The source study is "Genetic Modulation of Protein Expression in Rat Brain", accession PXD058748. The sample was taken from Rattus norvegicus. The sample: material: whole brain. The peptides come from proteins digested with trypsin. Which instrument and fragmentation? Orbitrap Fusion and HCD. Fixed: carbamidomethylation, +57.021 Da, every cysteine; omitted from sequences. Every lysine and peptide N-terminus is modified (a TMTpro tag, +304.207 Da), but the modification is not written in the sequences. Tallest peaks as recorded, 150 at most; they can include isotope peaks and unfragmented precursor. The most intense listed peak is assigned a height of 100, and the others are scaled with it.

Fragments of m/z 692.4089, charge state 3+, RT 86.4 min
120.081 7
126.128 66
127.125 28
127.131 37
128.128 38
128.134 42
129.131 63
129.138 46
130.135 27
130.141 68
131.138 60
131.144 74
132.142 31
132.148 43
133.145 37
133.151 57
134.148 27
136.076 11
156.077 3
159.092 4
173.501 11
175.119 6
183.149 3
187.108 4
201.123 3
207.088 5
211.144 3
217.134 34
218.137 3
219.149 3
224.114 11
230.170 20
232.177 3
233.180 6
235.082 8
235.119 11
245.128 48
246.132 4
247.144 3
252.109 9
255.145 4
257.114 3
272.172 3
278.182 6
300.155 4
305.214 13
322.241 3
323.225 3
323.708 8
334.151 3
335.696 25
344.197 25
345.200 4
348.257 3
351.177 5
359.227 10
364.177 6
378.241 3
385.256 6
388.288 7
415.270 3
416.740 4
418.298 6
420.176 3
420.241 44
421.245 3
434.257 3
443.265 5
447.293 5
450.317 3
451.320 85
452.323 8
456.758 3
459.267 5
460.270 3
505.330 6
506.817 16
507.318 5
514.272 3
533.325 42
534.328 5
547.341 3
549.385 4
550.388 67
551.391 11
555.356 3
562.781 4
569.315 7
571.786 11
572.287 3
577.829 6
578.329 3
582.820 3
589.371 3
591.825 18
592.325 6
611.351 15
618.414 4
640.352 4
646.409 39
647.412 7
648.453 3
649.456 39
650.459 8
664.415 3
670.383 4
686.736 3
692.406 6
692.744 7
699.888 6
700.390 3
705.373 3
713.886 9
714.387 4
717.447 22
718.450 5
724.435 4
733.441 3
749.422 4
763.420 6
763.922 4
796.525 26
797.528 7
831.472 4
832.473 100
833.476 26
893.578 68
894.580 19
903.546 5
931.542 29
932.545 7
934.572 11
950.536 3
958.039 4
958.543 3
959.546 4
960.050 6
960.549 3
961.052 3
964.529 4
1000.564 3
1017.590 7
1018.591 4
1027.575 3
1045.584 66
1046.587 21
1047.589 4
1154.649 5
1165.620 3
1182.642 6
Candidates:
1. DILADVNHPFVVK | 99%
Modifications: only the fixed ones
Molecular formula: C84[13C]14H157N19[15N]4O25
Calculated monoisotopic mass: 2074.2072 Da
Mass error: -1.1 ppm
Share of listed intensity explained: 83%
Bonds covered: 12 of 12
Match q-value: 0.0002
Measured neutral mass: 2074.205 Da
Order taken from the database: none
Peak annotations: 451.320 y1+, 550.388 y2+, 649.456 y3+, 796.525 y4+, 893.578 y5+, 447.293 y5++, 420.241 b1+, 533.325 b2+, 646.409 b3+, 717.447 b4+, 832.473 b5+, 931.542 b6+, 1045.584 b7+, 1182.642 b8+, 591.825 b8++, 640.352 b9++, 713.886 b10++, 763.420 b11++, 1027.575 b7-H2O+, 1165.620 b8-NH3+, 582.820 b8-H2O++, 705.373 b10-NH3++, 505.330 a2+, 618.414 a3+, 903.546 a6+, 1017.590 a7+, 1154.649 a8+, 686.736 p-NH3+++, 692.406 p+++, 217.134 internal PF-CO, 219.149 internal FV-CO, 224.114 internal NH-CO, 235.119 internal HP, 245.128 internal PF, 247.144 internal FV, 252.109 internal NH, 300.155 internal LAD, 344.197 internal PFV, 351.177 internal VNH, 443.265 internal PFVV, 120.081 immonium F, 305.214 intact tag, 126.128 tag reporter, 127.125 tag reporter, 127.131 tag reporter, 128.128 tag reporter, 128.134 tag reporter, 129.131 tag reporter, 129.138 tag reporter, 130.135 tag reporter, 130.141 tag reporter, 131.138 tag reporter, 131.144 tag reporter, 132.142 tag reporter, 132.148 tag reporter, 133.145 tag reporter, 133.151 tag reporter, 134.148 tag reporter, 218.137 internal PF-CO iso1, 246.132 internal PF iso1, 345.200 internal PFV iso1, 421.245 b1+ iso1, 452.323 y1+ iso1, 534.328 b2+ iso1, 551.391 y2+ iso1, 592.325 b8++ iso1, 647.412 b3+ iso1, 650.459 y3+ iso1, 692.744 p+++ iso1, 714.387 b10++ iso1, 718.450 b4+ iso1, 763.922 b11++ iso1, 797.528 y4+ iso1, 833.476 b5+ iso1, 894.580 y5+ iso1, 932.545 b6+ iso1, 1018.591 a7+ iso1, 1046.587 b7+ iso1, 1047.589 b7+ iso2